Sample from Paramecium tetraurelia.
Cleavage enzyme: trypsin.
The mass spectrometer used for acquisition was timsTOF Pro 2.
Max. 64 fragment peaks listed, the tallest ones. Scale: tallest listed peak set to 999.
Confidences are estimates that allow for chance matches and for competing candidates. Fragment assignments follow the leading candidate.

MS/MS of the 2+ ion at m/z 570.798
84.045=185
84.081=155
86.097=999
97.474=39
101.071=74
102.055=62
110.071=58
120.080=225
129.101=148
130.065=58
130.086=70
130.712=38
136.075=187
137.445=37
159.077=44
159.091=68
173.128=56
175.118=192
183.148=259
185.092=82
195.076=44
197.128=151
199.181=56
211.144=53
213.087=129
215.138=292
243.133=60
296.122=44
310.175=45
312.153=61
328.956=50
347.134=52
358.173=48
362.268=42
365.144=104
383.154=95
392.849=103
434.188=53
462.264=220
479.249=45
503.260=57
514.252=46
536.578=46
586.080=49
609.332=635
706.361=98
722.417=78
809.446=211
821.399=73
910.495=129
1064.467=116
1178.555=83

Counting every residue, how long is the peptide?
Residue count: 10.

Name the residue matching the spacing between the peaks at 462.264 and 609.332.
Here the gap is 147.068, a match for phenylalanine (F) with its residue mass of 147.068.

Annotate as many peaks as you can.
84.05 [immonium E-H2O] | 86.10 [immonium L/I] | 102.06 [a1] | 120.08 [immonium F] | 175.12 [y1] | 213.09 [b2-H2O] | 462.26 [y4] | 514.25 [b5-H2O] | 609.33 [y5] | 722.42 [y6] | 809.45 [y7] | 910.50 [y8]

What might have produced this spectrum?
ETTSLFSISR - 99%

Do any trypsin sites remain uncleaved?
Zero missed sites.